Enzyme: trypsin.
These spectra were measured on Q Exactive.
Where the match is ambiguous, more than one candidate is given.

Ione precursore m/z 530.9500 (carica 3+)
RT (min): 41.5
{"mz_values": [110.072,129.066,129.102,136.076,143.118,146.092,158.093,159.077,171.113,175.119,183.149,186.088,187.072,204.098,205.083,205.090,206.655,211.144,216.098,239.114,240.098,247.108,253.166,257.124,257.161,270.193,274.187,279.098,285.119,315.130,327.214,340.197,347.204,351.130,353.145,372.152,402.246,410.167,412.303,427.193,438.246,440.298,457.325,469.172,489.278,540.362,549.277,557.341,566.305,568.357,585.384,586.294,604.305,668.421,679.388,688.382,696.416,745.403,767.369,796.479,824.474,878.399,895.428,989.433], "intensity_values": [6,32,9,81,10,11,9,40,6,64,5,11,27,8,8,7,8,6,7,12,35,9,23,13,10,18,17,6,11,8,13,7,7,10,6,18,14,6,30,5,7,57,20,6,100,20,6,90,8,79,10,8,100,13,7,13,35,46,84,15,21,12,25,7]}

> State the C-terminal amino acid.
Residue: arginine (R).

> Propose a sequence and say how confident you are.
* LRGLQQQYDSQVR, probability 99%

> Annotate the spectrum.
imm. Y at 136.076 | int GL-CO at 143.118 | y1-NH3 at 158.093 | int GL at 171.113 | y1 at 175.119 | int SQ at 216.098 | b2-NH3 at 253.166 | int QQ at 257.124 | y2-NH3 at 257.161 | b2 at 270.193 | y2 at 274.187 | int YD at 279.098 | b3 at 327.214 | b6-NH3 2+ at 340.197 | y3 at 402.246 | a4 at 412.303 | b4 at 440.298 | y4 at 489.278 | a5 at 540.362 | b5 at 568.357 | y5-H2O at 586.294 | y5 at 604.305 | a6 at 668.421 | b6-NH3 at 679.388 | b6 at 696.416 | y6 at 767.369 | a7 at 796.479 | b7 at 824.474 | y7-NH3 at 878.399 | y7 at 895.428
Likely co-fragmented peptide: DAQGMPLTAR, 2+, precursor 530.27. Ions: b2 at 187.072 | b3 at 315.130 | y3 at 347.204 | b4 at 372.152 | y5 at 557.341 | y6 at 688.382 | y7 at 745.403